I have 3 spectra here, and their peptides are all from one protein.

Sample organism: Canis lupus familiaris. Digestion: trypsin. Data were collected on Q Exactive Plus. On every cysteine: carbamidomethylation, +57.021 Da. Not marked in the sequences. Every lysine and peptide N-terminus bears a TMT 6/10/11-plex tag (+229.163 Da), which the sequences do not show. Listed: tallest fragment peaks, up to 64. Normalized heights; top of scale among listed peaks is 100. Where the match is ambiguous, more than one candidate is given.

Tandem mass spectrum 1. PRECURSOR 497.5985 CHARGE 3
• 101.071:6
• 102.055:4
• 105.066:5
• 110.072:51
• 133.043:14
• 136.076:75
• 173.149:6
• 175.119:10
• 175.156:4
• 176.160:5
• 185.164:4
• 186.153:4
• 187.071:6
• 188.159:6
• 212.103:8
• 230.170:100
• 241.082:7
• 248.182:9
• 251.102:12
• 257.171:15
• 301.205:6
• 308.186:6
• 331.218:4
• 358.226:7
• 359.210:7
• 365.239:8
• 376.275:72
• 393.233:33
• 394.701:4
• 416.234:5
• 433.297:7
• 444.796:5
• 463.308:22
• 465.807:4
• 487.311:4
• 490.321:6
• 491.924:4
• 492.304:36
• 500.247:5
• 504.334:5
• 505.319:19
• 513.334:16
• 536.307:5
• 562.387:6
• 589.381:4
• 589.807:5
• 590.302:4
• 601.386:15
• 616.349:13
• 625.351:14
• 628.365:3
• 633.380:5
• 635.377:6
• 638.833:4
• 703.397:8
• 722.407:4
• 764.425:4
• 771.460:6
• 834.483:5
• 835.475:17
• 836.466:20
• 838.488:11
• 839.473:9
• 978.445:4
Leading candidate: YVPNCDHK [high]
Fragment annotation: {"y1": 376.275, "y2": 513.334, "y2 2+": 257.171, "y3": 628.365, "y4 2+": 394.701, "y6 2+": 500.247, "b1": 393.233, "b2": 492.304, "b4": 703.397, "b6": 978.445, "a1": 365.239, "precursor-NH3 3+": 491.924, "internal-PN": 212.103, "imm H": 110.072, "imm C(cam)": 133.043, "imm Y": 136.076, "intact tag": 230.170}

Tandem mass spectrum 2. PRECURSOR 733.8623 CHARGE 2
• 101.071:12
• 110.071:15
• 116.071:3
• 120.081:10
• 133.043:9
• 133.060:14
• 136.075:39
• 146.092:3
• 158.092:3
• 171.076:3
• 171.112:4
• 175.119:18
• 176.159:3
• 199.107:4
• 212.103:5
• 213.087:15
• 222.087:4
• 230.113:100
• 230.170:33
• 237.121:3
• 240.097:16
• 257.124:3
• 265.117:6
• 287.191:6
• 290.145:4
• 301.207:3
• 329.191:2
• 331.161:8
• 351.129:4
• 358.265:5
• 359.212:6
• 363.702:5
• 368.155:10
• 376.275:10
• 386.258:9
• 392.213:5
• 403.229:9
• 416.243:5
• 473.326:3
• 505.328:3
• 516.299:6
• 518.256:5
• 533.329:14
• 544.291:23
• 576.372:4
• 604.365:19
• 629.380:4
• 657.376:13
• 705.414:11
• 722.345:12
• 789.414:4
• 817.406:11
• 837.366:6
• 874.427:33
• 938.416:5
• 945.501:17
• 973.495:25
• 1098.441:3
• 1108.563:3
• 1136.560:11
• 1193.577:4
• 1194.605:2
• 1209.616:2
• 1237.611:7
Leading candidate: EGQLCGVYTPN [high]
Fragment annotation: {"y1": 133.060, "y2": 230.113, "y3": 331.161, "b1": 359.212, "b3": 544.291, "b4": 657.376, "b5": 817.406, "b6": 874.427, "b7": 973.495, "b8": 1136.560, "b9": 1237.611, "y2-H2O": 212.103, "y2-NH3": 213.087, "a3": 516.299, "a4": 629.380, "a5": 789.414, "a7": 945.501, "a8": 1108.563, "a9": 1209.616, "internal-TP-CO": 171.112, "internal-TP": 199.107, "internal-YT-CO": 237.121, "internal-YT": 265.117, "imm Q": 101.071, "imm C(cam)": 133.043, "imm Y": 136.075, "intact tag": 230.170}

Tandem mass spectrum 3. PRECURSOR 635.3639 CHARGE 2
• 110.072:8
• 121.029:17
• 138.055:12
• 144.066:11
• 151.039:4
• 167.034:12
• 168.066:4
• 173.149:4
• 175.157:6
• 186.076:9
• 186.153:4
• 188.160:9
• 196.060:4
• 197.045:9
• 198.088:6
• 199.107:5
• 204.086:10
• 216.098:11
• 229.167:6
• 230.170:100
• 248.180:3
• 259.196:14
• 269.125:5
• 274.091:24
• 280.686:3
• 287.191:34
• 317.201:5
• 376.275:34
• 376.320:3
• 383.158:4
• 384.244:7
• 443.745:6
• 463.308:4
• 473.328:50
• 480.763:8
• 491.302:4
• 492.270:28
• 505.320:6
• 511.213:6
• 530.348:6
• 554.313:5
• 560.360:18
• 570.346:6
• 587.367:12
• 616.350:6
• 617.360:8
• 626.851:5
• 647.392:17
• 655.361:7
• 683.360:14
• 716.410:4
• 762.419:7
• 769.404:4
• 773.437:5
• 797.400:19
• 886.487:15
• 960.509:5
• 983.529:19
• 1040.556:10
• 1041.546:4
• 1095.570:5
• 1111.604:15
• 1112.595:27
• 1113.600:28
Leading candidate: GPP(ox)GENPK [fairly high]
Fragment annotation: {"y1": 376.275, "y2": 473.328, "y3": 587.367, "y4": 716.410, "y5": 773.437, "y6": 886.487, "y6 2+": 443.745, "y7": 983.529, "y7 2+": 492.270, "b1": 287.191, "b2": 384.244, "b4": 554.313, "b5": 683.360, "b6": 797.400, "y3-NH3": 570.346, "a1": 259.196, "a5": 655.361, "a6": 769.404, "precursor-NH3 2+": 626.851, "internal-PP(ox)GEN": 511.213, "intact tag": 230.170}

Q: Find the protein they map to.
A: Insulin-like growth factor-binding protein 6 (IGFBP6, A0A8P0NSQ8).

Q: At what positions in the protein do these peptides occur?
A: EGQLCGVYTPN (66-76), GPPGENPK (108-115), YVPNCDHK (184-191).

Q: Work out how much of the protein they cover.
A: The coverage comes to 27 of 303 residues, or 9%.